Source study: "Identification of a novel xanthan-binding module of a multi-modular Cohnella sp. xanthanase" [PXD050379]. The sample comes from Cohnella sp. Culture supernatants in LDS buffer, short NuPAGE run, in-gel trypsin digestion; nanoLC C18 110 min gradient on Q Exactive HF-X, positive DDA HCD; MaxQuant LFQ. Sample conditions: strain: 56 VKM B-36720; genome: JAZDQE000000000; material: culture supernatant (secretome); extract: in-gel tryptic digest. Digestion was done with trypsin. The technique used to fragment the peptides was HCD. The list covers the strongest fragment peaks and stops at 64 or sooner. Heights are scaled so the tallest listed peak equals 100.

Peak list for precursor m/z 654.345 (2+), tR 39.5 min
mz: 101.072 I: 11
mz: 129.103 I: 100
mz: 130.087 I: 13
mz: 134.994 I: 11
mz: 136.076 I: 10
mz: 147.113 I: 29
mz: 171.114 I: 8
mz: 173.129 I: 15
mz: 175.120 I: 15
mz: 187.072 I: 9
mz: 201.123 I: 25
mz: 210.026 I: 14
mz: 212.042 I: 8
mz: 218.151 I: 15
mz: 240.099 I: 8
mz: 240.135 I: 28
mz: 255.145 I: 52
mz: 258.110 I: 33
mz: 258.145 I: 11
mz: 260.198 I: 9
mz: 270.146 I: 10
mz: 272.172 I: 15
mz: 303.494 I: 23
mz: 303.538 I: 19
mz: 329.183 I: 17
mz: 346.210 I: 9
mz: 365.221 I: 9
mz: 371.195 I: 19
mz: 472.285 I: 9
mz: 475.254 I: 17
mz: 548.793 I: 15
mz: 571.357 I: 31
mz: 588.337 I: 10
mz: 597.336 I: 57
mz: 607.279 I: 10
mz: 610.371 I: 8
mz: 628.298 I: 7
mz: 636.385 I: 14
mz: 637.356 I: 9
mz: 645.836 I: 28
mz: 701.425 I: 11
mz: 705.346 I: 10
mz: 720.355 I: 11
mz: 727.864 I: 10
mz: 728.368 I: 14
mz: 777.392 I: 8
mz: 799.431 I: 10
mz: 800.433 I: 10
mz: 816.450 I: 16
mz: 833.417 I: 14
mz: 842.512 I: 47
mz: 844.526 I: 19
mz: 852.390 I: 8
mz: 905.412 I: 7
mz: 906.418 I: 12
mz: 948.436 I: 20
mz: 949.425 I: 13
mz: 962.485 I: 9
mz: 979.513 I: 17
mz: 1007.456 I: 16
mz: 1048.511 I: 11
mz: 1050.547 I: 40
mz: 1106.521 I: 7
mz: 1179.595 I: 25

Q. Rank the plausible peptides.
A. KEAYDIIEQAK [99%]

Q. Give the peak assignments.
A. y1-H2O (129.10); y9 (1050.55); y1 (147.11); precursor-NH3²⁺ (645.84); b2-H2O (240.14); y2-NH3 (201.12); y10 (1179.60); IEQ internal (371.20); b3 (329.18); y8 (979.51); y4 (475.25); y7 (816.45); y2 (218.15); y1-NH3 (130.09); b6 (720.36); y6 (701.43); b2 (258.15); imm Q (101.07); y7-NH3 iso1 (800.43); b5 (607.28); y7-NH3 (799.43); imm Y (136.08); y5 (588.34); y3 (346.21); b8 (962.49)

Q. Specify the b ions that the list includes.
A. b2, b3, b5, b6 and b8.